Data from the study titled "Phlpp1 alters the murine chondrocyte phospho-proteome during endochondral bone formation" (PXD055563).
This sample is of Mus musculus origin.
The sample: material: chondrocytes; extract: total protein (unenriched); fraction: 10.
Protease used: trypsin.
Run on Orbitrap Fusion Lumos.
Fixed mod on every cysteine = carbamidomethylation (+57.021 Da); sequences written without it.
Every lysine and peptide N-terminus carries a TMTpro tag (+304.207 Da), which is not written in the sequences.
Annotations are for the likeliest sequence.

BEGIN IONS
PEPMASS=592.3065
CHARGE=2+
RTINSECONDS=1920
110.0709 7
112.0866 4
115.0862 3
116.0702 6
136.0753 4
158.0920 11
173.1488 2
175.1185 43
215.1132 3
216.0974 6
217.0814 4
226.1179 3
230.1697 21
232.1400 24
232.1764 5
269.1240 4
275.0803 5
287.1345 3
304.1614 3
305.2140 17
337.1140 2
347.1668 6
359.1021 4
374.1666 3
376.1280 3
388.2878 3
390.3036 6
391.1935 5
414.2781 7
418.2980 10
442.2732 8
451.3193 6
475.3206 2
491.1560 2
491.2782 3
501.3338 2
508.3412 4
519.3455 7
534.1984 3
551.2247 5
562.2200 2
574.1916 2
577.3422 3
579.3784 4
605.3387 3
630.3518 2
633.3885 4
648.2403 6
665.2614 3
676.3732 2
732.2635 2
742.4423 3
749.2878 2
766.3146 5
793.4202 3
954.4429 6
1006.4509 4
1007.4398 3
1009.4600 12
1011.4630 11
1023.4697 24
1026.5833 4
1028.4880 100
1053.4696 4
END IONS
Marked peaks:
* 175.1185 = y1 +R
* 304.1614 = y2 +E
* 391.1935 = y3 +S
* 551.2247 = y4 +C
* 665.2614 = y5 +N
* 766.3146 = y6 +T
* 418.2980 = b1 +I
* 519.3455 = b2 +T
* 633.3885 = b3 +N
* 793.4202 = b4 +C
* 158.0920 = y1-NH3
* 287.1345 = y2-NH3
* 374.1666 = y3-NH3
* 534.1984 = y4-NH3
* 648.2403 = y5-NH3
* 749.2878 = y6-NH3
* 501.3338 = b2-H2O
* 390.3036 = a1
* 376.1280 = int(TNC)
* 491.1560 = int(NCSE)
* 112.0866 = imm R-NH3
* 305.2140 = tag ion
First choice: ITNCSER (almost certain)
Modifications: only the fixed ones | Molecular formula: C41[13C]7H83N13[15N]2O17S | Calculated monoisotopic mass: 1182.5988 Da | Matched intensity: 31% | Bond coverage: 6 of 6 | Organism: Mus musculus | Precursor neutral mass: 1182.598 Da